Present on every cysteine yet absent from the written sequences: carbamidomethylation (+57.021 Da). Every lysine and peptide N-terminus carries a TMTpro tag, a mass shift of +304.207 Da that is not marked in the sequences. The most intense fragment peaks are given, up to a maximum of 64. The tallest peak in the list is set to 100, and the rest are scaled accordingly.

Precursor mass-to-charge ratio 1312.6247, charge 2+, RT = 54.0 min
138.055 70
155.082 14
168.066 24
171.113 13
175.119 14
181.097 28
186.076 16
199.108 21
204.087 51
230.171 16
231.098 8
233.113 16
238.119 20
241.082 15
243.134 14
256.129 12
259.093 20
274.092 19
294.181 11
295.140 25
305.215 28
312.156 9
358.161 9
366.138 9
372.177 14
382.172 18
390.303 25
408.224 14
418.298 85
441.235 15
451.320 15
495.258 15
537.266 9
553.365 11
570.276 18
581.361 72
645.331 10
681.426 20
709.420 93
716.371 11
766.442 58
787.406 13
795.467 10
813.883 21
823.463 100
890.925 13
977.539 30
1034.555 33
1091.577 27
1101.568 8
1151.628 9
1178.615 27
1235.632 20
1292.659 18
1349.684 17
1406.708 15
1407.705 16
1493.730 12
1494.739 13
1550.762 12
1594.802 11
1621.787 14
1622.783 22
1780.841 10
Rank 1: LYQGGPGGGSGGGGSGASGGPTIEEVD
Chance of being right: 99%
Other contenders: none in contention
PTMs: only the fixed ones; Chemical formula: C103[13C]7H171N29[15N]2O43; Calculated monoisotopic mass: 2623.2323 Da; Taxon: Homo sapiens; Neutral mass: 2623.235 Da
Peak identities:
138.055 70 ?
155.082 14 GP internal
168.066 24 ?
171.113 13 PT-CO internal
175.119 14 ?
181.097 28 PT-H2O internal
186.076 16 ?
199.108 21 PT internal
204.087 51 ?
230.171 16 ?
231.098 8 EE-CO internal
233.113 16 y_2+
238.119 20 GPT-H2O internal
241.082 15 EE-H2O internal
243.134 14 IE internal
256.129 12 GPT internal
259.093 20 EE internal
274.092 19 ?
294.181 11 ?
295.140 25 ?
305.215 28 whole tag
312.156 9 ?
358.161 9 EEV internal
366.138 9 ?
372.177 14 IEE internal
382.172 18 ?
390.303 25 a_1+
408.224 14 ?
418.298 85 b_1+
441.235 15 PTIE internal
451.320 15 ?
495.258 15 ?
537.266 9 ?
553.365 11 a_2+
570.276 18 PTIEE internal
581.361 72 b_2+
645.331 10 ?
681.426 20 a_3+
709.420 93 b_3+
716.371 11 ?
766.442 58 b_4+
787.406 13 ?
795.467 10 a_5+
813.883 21 ?
823.463 100 b_5+
890.925 13 ?
977.539 30 b_7+
1034.555 33 b_8+
1091.577 27 b_9+
1101.568 8 ?
1151.628 9 ?
1178.615 27 b_10+
1235.632 20 b_11+
1292.659 18 b_12+
1349.684 17 b_13+
1406.708 15 b_14+
1407.705 16 b_14+ M+1
1493.730 12 b_15+
1494.739 13 b_15+ M+1
1550.762 12 b_16+
1594.802 11 ?
1621.787 14 b_17+
1622.783 22 b_17+ M+1
1780.841 10 ?

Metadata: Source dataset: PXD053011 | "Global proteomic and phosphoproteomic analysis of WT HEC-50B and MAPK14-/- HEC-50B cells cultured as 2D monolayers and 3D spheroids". Organism: Homo sapiens. Sample conditions: strain: HEC-50B; material: cells; time: 12 days culture; extract: phosphopeptides (Fe-NTA enrichment); mixed conditions: wild type and MAPK14 knockout, 2D monolayer and 3D spheroid; fraction: 2. The protease used was trypsin. Instrument: Orbitrap Exploris 480, HCD.